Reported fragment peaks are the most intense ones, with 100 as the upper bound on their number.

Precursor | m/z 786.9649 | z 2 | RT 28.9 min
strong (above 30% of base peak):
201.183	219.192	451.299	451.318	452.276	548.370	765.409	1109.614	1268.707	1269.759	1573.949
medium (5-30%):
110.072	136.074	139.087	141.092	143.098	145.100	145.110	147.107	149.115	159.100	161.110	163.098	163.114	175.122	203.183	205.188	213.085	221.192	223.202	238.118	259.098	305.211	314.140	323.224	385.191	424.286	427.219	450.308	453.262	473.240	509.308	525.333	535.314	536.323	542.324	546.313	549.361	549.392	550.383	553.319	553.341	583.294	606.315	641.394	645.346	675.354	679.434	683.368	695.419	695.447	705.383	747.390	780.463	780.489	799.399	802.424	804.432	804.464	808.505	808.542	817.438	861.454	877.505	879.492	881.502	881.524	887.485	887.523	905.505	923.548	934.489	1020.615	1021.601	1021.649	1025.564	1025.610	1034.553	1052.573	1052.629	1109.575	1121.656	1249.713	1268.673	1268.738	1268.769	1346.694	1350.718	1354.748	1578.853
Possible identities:
#1 (+304.21)-FTPDIFPK(+304.21): firm
Modified residues: an iTRAQ 8-plex tag on the N-terminus and an iTRAQ 8-plex tag on K8
Chemical formula: C62[13C]14H117N15[15N]2O18
Calculated monoisotopic mass: 1571.9173 Da
Precursor error: -1.3 ppm
Explained intensity: 27%
Backbone bonds with an ion: 7 of 7
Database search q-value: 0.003
From protein: SCP2 domain-containing protein (Ahy_B06g086022, A0A444YWH7)
Taxon: Arachis hypogaea
Neutral mass: 1571.915 Da
Residues whose order the peaks leave open: none
Ion assignments: tag ion (305.211); a1 (424.286); TPDI internal (427.219); y1 (451.318); b1 (452.276); PDIF internal (473.240); a2 (525.333); b2-H2O (535.314); y2 (548.370); b2 (553.319); y3 (695.447); b4-H2O (747.390); b4 (765.409); y5 (923.548); y6 (1020.615); b6 (1025.564); y7 (1121.656)

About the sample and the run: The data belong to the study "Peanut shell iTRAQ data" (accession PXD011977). Sample species: Arachis hypogaea. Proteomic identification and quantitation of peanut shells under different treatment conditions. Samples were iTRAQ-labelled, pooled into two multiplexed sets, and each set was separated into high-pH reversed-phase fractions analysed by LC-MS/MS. The sample: run type: fraction series; material: shell; extract: high-pH reversed-phase peptide fraction; itraq channels: mixed treatment conditions. Proteolysis: trypsin. These spectra were measured on TripleTOF 5600.